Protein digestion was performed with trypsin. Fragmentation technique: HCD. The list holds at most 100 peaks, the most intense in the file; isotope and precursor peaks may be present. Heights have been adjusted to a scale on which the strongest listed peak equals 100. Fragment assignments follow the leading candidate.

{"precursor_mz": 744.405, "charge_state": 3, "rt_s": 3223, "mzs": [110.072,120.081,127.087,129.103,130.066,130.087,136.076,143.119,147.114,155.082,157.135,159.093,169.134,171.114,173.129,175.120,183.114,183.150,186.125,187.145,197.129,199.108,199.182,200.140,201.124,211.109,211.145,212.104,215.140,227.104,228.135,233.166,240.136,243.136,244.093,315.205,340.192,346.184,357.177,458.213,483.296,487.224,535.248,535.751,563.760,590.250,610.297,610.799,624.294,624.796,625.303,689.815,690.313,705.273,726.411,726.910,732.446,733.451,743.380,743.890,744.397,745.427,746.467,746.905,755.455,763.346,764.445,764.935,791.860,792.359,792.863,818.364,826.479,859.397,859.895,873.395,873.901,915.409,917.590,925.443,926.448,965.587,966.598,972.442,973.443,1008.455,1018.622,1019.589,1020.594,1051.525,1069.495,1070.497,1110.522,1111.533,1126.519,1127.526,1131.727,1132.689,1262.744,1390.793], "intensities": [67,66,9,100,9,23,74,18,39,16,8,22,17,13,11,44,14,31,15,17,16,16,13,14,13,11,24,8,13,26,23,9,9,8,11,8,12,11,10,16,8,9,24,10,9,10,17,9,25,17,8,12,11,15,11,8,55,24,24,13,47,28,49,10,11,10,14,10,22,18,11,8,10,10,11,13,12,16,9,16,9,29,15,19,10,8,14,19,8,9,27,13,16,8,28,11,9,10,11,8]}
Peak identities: y1 +R (175.12); y6 (732.45); y9 +TGK (1018.62); y11 +ML (1262.74); y12 +Q (1390.79); y13(2+) +H (764.45); b2 +LN (228.14); b3 +E (357.18); y3-H2O(2+) (186.13); b2-NH3 (211.11); a2 (200.14); int. MLT (346.18); imm(H) (110.07); imm(F) (120.08); imm(Y) (136.08); y6+i (733.45)
Top candidate: LNEAYIHQMLTGKPFVTLR
Probability correct: 0.90
Modifications: none
Chemical formula: C102H163N27O27S
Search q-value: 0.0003
Neutral mass: 2230.193 Da
Residues whose order the peaks leave open: L1-N2, A4-I6, M9-L10, T11-K13, P14-L18